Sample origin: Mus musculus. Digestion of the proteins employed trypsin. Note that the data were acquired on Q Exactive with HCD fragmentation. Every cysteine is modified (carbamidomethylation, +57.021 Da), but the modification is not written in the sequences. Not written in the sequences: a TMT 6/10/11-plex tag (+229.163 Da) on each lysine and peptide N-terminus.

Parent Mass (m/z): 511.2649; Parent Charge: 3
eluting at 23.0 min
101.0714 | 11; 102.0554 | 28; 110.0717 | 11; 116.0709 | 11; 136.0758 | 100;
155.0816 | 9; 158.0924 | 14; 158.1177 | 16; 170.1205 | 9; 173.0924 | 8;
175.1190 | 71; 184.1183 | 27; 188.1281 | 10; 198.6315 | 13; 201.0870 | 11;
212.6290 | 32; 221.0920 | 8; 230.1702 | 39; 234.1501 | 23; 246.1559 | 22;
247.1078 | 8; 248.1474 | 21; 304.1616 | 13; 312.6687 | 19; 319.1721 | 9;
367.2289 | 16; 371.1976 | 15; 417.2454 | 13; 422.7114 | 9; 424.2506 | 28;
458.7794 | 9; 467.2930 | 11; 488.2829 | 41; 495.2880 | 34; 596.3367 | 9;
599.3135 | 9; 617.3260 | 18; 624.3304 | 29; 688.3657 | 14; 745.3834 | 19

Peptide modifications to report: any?
No modification to report.

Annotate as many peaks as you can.
175.12 (y1 +R) | 304.16 (y2 +E) | 417.25 (y3 +L) | 488.28 (y4 +A) | 617.33 (y5 +E) | 688.37 (y6 +A) | 745.38 (y7 +G) | 367.23 (b1 +H) | 184.12 (b1 2+) | 424.25 (b2 +G) | 212.63 (b2 2+) | 495.29 (b3 +A) | 248.15 (b3 2+) | 624.33 (b4 +E) | 312.67 (b4 2+) | 422.71 (b6 2+ +YG) | 158.09 (y1-NH3) | 599.31 (y5-H2O) | 467.29 (a3) | 596.34 (a4) | 173.09 (int(AE-CO)) | 201.09 (int(AE)) | 221.09 (int(YG)) | 102.06 (Imm-E) | 110.07 (Imm-H) | 136.08 (Imm-Y) | 230.17 (cleaved tag)

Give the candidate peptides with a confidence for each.
HGAEYGAEALER 90%

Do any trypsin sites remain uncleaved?
Count: 0.

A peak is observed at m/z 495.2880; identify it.
The peak at m/z 495.2880 comes from b3, that is, the first 3 residues (HGA), charge 1+.

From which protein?
Hemoglobin subunit alpha (Hba, P01942), residues 21 to 32; the same sequence is also encoded elsewhere (other genes: 6).

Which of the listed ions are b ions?
b1, b2, b3, b4 and b6.